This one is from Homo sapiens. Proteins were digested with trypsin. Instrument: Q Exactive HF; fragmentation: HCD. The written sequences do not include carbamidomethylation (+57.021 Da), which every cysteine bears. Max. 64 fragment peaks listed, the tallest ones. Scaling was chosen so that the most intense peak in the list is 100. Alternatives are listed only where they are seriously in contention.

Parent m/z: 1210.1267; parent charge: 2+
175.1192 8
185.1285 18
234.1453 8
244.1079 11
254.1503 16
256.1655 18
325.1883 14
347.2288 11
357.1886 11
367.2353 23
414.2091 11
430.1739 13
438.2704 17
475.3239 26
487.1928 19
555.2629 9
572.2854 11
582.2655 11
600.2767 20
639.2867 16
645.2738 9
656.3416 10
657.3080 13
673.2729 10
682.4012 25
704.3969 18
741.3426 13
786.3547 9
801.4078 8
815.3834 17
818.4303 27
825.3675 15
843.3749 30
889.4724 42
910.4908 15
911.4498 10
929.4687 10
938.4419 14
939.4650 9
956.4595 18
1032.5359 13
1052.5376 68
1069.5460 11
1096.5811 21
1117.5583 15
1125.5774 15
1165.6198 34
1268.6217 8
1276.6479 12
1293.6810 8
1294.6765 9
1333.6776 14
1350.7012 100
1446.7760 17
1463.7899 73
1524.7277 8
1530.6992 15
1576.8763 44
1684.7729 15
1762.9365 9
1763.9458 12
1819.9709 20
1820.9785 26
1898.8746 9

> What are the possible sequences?
GLWGGEGWILGQIYANNDKLSK (99%)

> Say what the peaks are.
1350.70 -> y12; 1463.79 -> y13; 1052.54 -> y9; 1576.88 -> y14; 889.47 -> y8; 1165.62 -> y10; 843.37 -> b8; 818.43 -> y7; 475.32 -> y4; 1820.98 -> y16 iso1; 1819.97 -> y16; 600.28 -> b6; 956.46 -> b9; 704.40 -> y6; 815.38 -> a8; 1446.78 -> y13-NH3; 639.29 -> b7-H2O; 825.37 -> b8-H2O; 910.49 -> y16++; 938.44 -> b9-H2O; 1333.68 -> y12-NH3; 430.17 -> internal WGGE; 657.31 -> b7; 1276.65 -> y11-NH3; 1763.95 -> y15 iso1; 347.23 -> y3; 572.29 -> a6; 414.21 -> b4; 582.27 -> b6-H2O; 1069.55 -> b10; 357.19 -> b3; 244.11 -> internal WG; 1294.68 -> y11 iso1; 1762.94 -> y15; 234.15 -> y2; 801.41 -> y7-NH3; 1293.68 -> y11

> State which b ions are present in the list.
b3, b4, b6, b7, b8, b9 and b10.

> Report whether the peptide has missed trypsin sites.
Total missed: 1 (after K19).

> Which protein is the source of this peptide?
Large ribosomal subunit protein bL28m (MRPL28, Q13084), residues 78 to 99.

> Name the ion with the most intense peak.
The m/z 1350.7012 peak is y12, meaning the last 12 residues (GQIYANNDKLSK), charge 1+.